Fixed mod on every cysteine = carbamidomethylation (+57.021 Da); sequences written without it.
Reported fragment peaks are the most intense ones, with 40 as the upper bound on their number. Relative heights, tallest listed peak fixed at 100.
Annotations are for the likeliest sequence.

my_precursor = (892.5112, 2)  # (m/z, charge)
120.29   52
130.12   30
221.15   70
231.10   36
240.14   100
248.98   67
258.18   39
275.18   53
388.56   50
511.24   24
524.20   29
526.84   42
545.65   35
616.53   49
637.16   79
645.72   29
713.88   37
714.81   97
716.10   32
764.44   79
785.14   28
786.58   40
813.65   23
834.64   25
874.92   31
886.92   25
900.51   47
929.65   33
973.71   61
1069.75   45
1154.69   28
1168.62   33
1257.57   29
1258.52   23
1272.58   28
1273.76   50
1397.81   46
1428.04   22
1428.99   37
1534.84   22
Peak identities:
130.12: y1-NH3
240.14: b3-H2O
258.18: b3
275.18: y3
388.56: y4
616.53: y6
714.81: y14++
764.44: y15++
786.58: y8
813.65: y16++
1069.75: b11
1168.62: b12
1257.57: y12
1258.52: y12 M+1
1428.04: y14
Leading candidate: GTVVGIEKDVAVIDIGAK
Est. probability: 0.99
Modified residues: none
Formula: C79H138N20O26
Cleavages seen: 9 of 17

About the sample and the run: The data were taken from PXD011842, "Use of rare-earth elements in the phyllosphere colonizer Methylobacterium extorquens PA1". The sample was prepared from Methylorubrum extorquens PA1. The sample: strain: PA1; material: bacterial cells. Digestion of the proteins employed trypsin. The mass spectrometer used was Orbitrap Fusion, with HCD as the fragmentation method. Expect fragment mass errors of up to 0.5 m/z.